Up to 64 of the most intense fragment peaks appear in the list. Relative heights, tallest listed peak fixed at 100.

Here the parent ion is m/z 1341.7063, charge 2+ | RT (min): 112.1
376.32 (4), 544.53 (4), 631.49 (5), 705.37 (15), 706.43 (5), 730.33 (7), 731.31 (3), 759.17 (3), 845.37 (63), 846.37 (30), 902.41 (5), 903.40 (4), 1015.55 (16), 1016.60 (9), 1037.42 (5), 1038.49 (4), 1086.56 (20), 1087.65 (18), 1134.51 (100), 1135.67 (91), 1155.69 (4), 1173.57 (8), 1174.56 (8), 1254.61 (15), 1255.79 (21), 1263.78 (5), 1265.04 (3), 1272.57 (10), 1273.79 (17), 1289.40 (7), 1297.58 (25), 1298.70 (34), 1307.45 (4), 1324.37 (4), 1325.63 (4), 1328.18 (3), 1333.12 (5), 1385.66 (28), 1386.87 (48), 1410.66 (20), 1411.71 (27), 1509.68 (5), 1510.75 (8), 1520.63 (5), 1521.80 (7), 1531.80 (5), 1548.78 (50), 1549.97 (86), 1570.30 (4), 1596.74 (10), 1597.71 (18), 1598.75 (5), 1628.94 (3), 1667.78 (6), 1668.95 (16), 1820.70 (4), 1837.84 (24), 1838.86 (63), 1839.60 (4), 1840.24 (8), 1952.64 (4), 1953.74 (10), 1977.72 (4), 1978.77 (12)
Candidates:
#1 (tmt)-SINSVDGLASVLYPGC(cam)DTLDK(tmt) - 99%
PTMs: a TMT 6/10/11-plex tag on the N-terminus, carbamidomethylation on C16 and a TMT 6/10/11-plex tag on K21 | Mass error: -0.3 ppm | Share of listed intensity explained: 57% | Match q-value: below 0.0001 | From protein: Fatty acid CoA ligase Acsl3 (Acsl3, Q9CZW4) | Position in protein: 70-90 | Taxon: Mus musculus | Observed mass: 2681.398 Da
Fragment assignments: 376.32 [y1], 631.49 [b4], 705.37 [y4], 706.43 [y4 isotope], 730.33 [b5], 731.31 [b5 isotope], 845.37 [b6], 846.37 [b6 isotope], 902.41 [b7], 903.40 [b7 isotope], 1015.55 [b8], 1016.60 [b8 isotope], 1037.42 [y7], 1038.49 [y7 isotope], 1086.56 [b9], 1134.51 [y8], 1135.67 [y8 isotope], 1155.69 [b10-H2O], 1173.57 [b10], 1174.56 [y20-H2O(2+)], 1254.61 [b11-H2O], 1272.57 [b11], 1297.58 [y9], 1385.66 [b12], 1410.66 [y10], 1509.68 [y11], 1531.80 [b13-NH3], 1548.78 [b13], 1596.74 [y12], 1628.94 [b14-NH3], 1667.78 [y13], 1837.84 [y15]

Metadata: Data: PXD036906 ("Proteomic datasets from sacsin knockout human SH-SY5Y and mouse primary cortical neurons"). Sampled organism(s): Mus musculus. Enzyme: trypsin. Fragmentation was carried out by CID. Fragments were measured at unit resolution, so match them within 0.5 m/z.